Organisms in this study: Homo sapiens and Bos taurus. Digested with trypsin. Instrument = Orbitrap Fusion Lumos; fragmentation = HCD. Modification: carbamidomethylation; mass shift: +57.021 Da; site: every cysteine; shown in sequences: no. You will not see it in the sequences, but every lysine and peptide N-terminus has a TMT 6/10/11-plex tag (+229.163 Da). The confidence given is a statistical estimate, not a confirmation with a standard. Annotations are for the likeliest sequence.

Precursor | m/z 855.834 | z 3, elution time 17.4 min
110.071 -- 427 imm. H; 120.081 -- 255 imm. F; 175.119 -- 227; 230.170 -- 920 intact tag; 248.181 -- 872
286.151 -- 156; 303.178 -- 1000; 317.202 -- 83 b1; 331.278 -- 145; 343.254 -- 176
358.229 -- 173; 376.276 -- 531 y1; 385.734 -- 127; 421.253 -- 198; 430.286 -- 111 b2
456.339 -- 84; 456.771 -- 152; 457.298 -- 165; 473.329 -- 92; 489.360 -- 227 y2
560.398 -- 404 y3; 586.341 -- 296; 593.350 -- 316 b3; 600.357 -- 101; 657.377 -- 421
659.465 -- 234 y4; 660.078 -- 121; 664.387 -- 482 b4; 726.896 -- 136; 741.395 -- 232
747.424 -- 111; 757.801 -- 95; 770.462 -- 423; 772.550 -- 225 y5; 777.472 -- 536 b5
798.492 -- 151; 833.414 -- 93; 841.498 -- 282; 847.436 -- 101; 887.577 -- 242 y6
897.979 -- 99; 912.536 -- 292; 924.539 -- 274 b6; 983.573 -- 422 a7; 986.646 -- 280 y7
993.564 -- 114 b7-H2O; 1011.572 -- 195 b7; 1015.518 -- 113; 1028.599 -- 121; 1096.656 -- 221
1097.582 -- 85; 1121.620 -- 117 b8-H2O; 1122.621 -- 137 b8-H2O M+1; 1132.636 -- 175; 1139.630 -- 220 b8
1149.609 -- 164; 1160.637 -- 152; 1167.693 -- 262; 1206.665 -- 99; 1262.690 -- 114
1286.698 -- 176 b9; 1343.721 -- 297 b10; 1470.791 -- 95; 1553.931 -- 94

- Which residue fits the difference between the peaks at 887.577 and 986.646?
  The difference is 99.069, which corresponds to valine (V), residue mass 99.068.

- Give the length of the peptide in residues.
  A total of 19 residues.

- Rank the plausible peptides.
  1) SLYALFSQFGHVVDIVALK (firm, 99%)

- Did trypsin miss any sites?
  There are none.

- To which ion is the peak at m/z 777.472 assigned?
  The ion observed at m/z 777.472 is b5. It represents the first 5 residues (SLYAL), charge 1+.

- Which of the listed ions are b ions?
  b1, b2, b3, b4, b5, b6, b7, b8, b9 and b10.

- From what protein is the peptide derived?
  U2 small nuclear ribonucleoprotein B'' (SNRPB2, P08579, Homo sapiens), residues 26 to 44; it is shared, with other genes numbering 1.